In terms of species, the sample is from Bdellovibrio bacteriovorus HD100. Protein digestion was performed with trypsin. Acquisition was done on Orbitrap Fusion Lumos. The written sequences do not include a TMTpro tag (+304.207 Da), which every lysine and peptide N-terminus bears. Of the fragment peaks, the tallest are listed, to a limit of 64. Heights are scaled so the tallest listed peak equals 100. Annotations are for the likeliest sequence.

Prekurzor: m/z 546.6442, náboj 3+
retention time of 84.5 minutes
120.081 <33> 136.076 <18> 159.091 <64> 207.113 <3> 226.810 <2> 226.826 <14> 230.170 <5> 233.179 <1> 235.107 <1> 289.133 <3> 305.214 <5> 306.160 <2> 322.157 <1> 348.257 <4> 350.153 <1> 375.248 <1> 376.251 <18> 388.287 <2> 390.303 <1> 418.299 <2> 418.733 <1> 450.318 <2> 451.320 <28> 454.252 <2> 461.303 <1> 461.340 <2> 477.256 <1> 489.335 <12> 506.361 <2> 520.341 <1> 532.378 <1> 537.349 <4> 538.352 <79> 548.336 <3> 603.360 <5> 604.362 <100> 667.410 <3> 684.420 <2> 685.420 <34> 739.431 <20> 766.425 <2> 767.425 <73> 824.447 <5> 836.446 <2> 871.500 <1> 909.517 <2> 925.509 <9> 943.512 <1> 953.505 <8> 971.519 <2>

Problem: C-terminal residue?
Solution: Lysine, K.

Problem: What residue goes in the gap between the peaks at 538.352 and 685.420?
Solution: The observed gap, 147.068, agrees with the residue mass of phenylalanine (F), 147.068.

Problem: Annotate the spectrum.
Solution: 604.362 b3; 538.352 y2; 767.425 b4; 159.091 Imm-W; 685.420 y3; 120.081 Imm-F; 451.320 y1; 739.431 a4; 136.076 Imm-Y; 376.251 b1; 489.335 b2; 925.509 a5; 953.505 b5; 305.214 whole tag; 348.257 a1; 667.410 y3-H2O; 207.113 internal FS-CO; 461.340 a2; 235.107 internal FS; 520.341 y2-H2O; 322.157 internal YW-CO; 350.153 internal YW; 871.500 y4

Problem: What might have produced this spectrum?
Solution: AIDYWFSK, secure

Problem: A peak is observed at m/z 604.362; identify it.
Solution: Identity of m/z 604.362: b3 - the first 3 residues (AID), charge 1+.

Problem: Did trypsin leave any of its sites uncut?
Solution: Count: 0.

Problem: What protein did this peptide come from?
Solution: Uncharacterized protein (Bd0498, Q6MQH0), residues 525 to 532.

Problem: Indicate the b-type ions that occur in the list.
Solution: b1, b2, b3, b4 and b5.